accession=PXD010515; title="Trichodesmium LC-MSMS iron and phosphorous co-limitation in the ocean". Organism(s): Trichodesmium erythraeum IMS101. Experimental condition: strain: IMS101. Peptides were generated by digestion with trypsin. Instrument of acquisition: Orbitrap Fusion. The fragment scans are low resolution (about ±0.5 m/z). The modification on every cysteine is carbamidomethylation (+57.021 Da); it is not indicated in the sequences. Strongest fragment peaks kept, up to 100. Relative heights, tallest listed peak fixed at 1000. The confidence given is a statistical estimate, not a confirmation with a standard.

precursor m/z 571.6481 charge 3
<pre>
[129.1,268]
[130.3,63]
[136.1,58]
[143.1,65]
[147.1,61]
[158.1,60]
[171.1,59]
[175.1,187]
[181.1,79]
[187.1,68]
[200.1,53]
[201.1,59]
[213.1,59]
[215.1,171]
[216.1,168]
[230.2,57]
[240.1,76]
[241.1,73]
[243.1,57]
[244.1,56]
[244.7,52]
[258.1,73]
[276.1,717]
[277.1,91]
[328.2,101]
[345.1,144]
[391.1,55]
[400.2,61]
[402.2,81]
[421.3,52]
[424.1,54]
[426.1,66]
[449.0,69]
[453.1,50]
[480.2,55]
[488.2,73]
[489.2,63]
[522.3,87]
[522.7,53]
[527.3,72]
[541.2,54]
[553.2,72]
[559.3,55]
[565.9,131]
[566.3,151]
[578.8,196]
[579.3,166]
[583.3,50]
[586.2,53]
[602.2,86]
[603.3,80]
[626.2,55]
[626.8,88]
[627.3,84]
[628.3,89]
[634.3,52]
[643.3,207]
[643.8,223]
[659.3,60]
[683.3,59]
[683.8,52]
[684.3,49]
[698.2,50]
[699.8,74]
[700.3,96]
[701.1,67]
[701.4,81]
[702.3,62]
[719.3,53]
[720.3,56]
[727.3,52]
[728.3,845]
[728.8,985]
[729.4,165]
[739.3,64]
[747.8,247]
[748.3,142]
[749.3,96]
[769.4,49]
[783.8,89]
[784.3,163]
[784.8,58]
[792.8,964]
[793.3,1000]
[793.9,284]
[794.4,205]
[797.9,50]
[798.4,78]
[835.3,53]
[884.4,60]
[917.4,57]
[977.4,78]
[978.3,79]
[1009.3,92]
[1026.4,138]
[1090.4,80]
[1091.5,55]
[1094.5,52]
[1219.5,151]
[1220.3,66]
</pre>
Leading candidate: KEGIEIGREEGIGIGR
Confidence: very strong, 99%
Formula: C72H125N23O25
Cleavages seen: 10 of 15
Annotation: y15++ = 793.3 | y14++ = 728.8 | y12++ = 643.8 | y11++ = 578.8 | y1 = 175.1 | y2-NH3 or b4++ = 215.1 | y3 = 345.1 | prec-H2O+++ = 565.9 | y3-NH3 = 328.2 | y13++ = 700.3 | y10++ = 522.3 | y4 = 402.2 | b2-H2O = 240.1 | a2 = 230.2 | b7 = 727.3